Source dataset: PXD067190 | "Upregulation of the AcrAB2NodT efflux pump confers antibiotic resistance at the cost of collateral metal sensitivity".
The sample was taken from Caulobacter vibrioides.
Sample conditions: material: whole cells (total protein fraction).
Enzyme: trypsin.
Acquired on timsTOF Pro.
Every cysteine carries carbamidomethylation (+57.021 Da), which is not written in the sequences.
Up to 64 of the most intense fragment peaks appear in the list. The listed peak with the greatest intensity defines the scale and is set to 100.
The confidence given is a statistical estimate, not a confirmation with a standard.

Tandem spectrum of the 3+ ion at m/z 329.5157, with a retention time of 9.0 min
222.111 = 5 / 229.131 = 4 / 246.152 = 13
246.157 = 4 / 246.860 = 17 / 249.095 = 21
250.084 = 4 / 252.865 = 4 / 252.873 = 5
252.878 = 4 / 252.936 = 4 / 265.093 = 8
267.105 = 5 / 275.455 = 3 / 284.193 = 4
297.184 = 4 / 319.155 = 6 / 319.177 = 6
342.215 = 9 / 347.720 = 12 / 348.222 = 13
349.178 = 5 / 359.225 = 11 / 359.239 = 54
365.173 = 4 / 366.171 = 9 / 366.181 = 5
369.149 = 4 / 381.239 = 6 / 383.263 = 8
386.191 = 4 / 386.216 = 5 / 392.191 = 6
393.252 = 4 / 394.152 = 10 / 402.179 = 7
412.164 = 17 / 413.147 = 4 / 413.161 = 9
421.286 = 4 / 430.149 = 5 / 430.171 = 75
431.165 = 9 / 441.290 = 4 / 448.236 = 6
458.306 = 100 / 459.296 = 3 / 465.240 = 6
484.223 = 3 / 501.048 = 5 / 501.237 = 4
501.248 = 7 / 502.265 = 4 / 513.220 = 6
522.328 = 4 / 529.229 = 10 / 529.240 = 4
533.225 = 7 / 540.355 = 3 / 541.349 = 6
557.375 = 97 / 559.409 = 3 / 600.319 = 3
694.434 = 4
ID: YEHVVIAR [firm, 98%]
Chemical formula: C45H71N13O12; Precursor error: -9.4 ppm; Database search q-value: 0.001; From protein: Small ribosomal subunit protein bS6 (rpsF, Q9A7Q1); Measured neutral mass: 985.525 Da
Peak labels: {"229.131": "y2-NH3", "246.157": "y2", "342.215": "y3-NH3", "347.720": "y6++", "359.239": "y3", "383.263": "internal VVIA", "402.179": "a3", "412.164": "b3-H2O", "430.171": "b3", "458.306": "y4", "465.240": "internal EHVV", "529.240": "b4", "557.375": "y5", "694.434": "y6"}